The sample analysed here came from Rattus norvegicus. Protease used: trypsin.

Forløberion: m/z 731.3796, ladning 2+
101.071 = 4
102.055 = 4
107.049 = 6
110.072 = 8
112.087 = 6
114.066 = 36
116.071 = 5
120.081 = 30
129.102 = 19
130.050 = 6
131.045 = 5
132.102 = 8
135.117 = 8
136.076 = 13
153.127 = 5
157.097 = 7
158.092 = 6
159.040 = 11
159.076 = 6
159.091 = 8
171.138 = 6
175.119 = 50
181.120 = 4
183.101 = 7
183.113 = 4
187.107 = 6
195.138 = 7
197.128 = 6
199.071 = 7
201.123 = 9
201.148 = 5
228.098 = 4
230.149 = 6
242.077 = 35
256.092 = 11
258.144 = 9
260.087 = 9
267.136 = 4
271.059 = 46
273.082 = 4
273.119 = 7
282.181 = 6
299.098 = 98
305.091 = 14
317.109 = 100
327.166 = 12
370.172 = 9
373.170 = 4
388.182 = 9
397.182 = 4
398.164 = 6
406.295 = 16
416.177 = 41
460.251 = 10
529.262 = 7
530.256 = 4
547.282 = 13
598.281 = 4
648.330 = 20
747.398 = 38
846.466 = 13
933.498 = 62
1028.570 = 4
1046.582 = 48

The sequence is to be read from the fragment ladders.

A neutral mass of 1460.745 Da follows from the precursor at m/z 731.3796 with charge 2+.

y series from the C-terminal end, starting value H2O + H+ (19.018):
y1 175.119: +156.101 = R
y ion 460.251: +285.132 = perhaps E + R, or V + W (order unknown)
y ion 547.282: +87.031 = S
y ion 648.330: +101.048 = T
y ion 747.398: +99.068 = V
y ion 846.466: +99.068 = V
y ion 933.498: +87.032 = S
y ion 1046.582: +113.084 = L/I
Beyond the last y ion, up to the whole peptide (MH+): 415.17 = an unresolved gap

b fragments, read from the N-terminus, starting with one proton (1.007):
b1 159.040: +158.033 = D with the terminal +43.01
b2 260.087: +101.047 = T
b3 317.109: +57.022 = G
b4 416.177: +99.068 = V
b5 529.262: +113.085 = L/I

Result: (carb)-DTGVLSVVTS[285.132]R, incomplete where a mass is shown. Any L could be I.

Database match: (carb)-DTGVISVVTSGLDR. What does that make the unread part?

285.132 Da is GLD, whose residues add up to 285.132.
Peptide mass: 1460.747 Da (calculated).

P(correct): 90%
Annotated peaks: y1 (175.119), y4 (460.251), y5 (547.282), y6 (648.330), y7 (747.398), y8 (846.466), y9 (933.498), y10 (1046.582), b1 (159.040), b2 (260.087), b3 (317.109), b4 (416.177), b5 (529.262), y1-NH3 (158.092), y2-NH3 (273.119), y5-NH3 (530.256), y10-H2O (1028.570), b2-H2O (242.077), b3-H2O (299.098), b4-H2O (398.164), b6-H2O (598.281), a1 (131.045), a4 (388.182), int(GV-CO) (129.102), int(GV) (157.097), int(TG) (159.076), int(IS-H2O) (183.113), int(SV) (187.107), int(IS) (201.123), int(TGV) (258.144), int(SGLD) (373.170), imm R-NH3 (112.087)